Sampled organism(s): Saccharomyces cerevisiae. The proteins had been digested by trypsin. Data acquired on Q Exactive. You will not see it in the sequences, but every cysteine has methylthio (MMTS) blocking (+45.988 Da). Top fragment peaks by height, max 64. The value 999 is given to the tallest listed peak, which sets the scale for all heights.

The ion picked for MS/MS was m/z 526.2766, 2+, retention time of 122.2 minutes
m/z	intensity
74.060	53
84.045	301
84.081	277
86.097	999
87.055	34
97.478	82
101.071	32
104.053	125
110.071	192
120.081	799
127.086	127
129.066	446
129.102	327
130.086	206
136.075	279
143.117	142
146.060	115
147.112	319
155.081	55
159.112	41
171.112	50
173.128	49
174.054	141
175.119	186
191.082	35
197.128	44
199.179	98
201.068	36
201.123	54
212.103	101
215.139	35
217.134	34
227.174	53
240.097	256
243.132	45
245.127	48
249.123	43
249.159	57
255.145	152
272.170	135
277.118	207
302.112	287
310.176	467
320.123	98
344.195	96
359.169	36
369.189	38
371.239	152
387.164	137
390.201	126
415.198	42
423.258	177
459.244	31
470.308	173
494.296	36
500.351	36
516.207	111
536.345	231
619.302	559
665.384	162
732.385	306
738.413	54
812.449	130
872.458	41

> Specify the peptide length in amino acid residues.
Peptide length = 8 residues.

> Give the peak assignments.
- Imm-L/I, 86.10
- Imm-F, 120.08
- y2, 310.18
- y1-18, 129.10
- y1, 147.11
- a1, 84.05
- Imm-Y, 136.08
- Imm-K-17, 84.08
- b2, 240.10
- y4, 536.35
- int FE, 277.12
- y1-17, 130.09
- y3, 423.26
- y5, 665.38
- b3, 387.16
- y6, 812.45
- int FEL, 390.20
- b4, 516.21
- a2, 212.10
- int LI-28, 199.18
- int LI, 227.17
- int EL, 243.13
- int FE-28, 249.12
- a3, 359.17
- int EL-28, 215.14
- Imm-Q, 101.07

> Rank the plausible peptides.
(pyro)-QQFELIYK
Reliability: near certain

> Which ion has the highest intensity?
The signal at m/z 86.097 corresponds to Imm-L/I, namely the immonium ion of leucine or isoleucine.

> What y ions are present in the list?
y1, y2, y3, y4, y5 and y6.

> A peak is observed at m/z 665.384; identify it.
The peak at m/z 665.384 is y5: the last 5 residues (ELIYK), charge 1+.

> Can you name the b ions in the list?
b2, b3 and b4.